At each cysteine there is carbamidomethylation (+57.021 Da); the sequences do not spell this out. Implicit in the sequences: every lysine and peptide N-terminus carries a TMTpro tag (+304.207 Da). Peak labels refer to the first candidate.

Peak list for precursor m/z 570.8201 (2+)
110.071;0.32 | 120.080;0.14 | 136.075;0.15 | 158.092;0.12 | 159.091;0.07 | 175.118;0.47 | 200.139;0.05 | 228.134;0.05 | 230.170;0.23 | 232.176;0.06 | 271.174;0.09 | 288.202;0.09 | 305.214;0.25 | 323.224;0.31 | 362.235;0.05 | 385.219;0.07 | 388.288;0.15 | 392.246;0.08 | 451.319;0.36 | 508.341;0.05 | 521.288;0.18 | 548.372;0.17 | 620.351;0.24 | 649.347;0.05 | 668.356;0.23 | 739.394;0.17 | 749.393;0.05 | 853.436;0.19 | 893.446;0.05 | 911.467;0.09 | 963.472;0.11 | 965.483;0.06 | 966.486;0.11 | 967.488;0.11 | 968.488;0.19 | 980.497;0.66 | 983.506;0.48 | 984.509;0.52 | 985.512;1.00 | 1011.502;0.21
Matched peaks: imm(F) at 120.080; y1-NH3 at 158.092; y1 at 175.118; y2-NH3 at 271.174; y2 at 288.202; whole tag at 305.214; y3-NH3 at 385.219; b1 at 392.246; b2 at 521.288; y5 at 620.351; b3 at 668.356; b4 at 739.394; y6 at 749.393; b5 at 853.436
Ranked matches:
- SEFANLR | secure
Formula: C44[13C]7H82N12[15N]2O15; Mass error: -0.3 ppm; Share of listed intensity explained: 30%; Bonds covered: 6 of 6; Source protein: Coiled-coil domain-containing protein 90B, mitochondrial (Ccdc90b, Q8C3X2); Position in protein: 132-138; Species: Mus musculus; Precursor neutral mass: 1139.626 Da; Residues the ladder does not order: none

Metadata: Species: Mus musculus. The study asks whether the phosphatases Phlpp1 and Phlpp2 regulate endochondral ossification and how their loss changes chondrocyte signaling. Chondrocytes from wild type, Phlpp1-/-, Phlpp2-/- and Phlpp1/2 double knockout mice were profiled by TMTpro-multiplexed total and phospho-proteomics, alongside transcriptomics. Sample conditions: material: chondrocytes; extract: total protein (unenriched); fraction: 12. Protein digestion was performed with trypsin. The mass spectrometer was Orbitrap Fusion Lumos.